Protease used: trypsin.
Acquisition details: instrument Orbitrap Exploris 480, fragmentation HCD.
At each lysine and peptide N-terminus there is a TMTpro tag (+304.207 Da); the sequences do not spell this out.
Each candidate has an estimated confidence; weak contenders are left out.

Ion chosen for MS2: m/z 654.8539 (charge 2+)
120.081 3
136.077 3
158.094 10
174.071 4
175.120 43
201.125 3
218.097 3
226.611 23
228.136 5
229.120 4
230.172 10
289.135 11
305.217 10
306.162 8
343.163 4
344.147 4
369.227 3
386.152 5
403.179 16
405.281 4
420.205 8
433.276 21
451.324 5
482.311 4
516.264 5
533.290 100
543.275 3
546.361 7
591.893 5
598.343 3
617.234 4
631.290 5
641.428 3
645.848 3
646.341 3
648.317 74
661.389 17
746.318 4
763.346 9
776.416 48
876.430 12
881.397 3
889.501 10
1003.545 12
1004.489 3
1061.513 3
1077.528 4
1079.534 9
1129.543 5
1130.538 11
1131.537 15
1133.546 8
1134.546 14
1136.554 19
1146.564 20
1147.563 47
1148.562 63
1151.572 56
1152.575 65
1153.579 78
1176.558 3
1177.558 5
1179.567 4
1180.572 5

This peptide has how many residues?
8 residues.

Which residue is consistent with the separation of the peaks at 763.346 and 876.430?
A difference of 113.084 is observed; it matches leucine or isoleucine (L/I), residue mass 113.084.

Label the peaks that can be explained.
y4 = 533.29, y5 = 648.32, b4 = 776.42, y1 = 175.12, b1 = 433.28, b3 = 661.39, y3-NH3 = 403.18, b6 = 1003.55, y7 = 876.43, y2-NH3 = 289.14, y1-NH3 = 158.09, b5 = 889.50, cleaved tag = 305.22, y6 = 763.35, y2 = 306.16, y3 = 420.21, b2 = 546.36, int(LN) = 228.14, y4-NH3 = 516.26, y5-NH3 = 631.29, int(LDD) = 344.15, a1 = 405.28, y6-NH3 = 746.32, int(LD) = 229.12, int(DLN) = 343.16, p-NH3++ = 646.34, int(LD-CO) = 201.13, p-H2O++ = 645.85

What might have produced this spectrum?
  QLDDLNMR (0.99)

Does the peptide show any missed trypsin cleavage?
The peptide contains none.

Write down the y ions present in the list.
y1, y2, y3, y4, y5, y6 and y7.